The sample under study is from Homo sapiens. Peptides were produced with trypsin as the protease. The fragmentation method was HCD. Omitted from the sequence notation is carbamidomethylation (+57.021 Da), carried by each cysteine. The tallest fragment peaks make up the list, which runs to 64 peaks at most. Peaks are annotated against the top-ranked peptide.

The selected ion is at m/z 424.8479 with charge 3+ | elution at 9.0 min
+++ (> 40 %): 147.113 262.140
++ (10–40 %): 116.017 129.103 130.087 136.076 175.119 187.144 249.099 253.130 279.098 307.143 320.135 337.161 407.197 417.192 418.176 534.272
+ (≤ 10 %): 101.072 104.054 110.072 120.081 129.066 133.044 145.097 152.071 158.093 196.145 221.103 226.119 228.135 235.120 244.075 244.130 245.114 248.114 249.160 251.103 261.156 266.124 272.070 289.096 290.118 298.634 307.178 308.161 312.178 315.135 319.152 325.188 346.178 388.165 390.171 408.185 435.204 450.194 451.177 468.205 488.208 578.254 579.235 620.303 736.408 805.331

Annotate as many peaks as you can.
147.11 -> y1, 307.14 -> y2, 435.20 -> y3, 534.27 -> y4, 249.10 -> b2, 320.14 -> b3, 451.18 -> b4, 579.24 -> b5, 290.12 -> b5++, 129.10 -> y1-H2O, 130.09 -> y1-NH3, 417.19 -> y3-H2O, 418.18 -> y3-NH3, 805.33 -> y6-NH3, 221.10 -> a2, 388.17 -> internal QCV, 468.21 -> internal HAMQ, 101.07 -> imm Q, 104.05 -> imm M, 110.07 -> imm H, 133.04 -> imm C(cam)

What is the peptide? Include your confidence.
[-17.0265]-QHAMQCVQCK (0.99)

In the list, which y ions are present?
y1, y2, y3 and y4.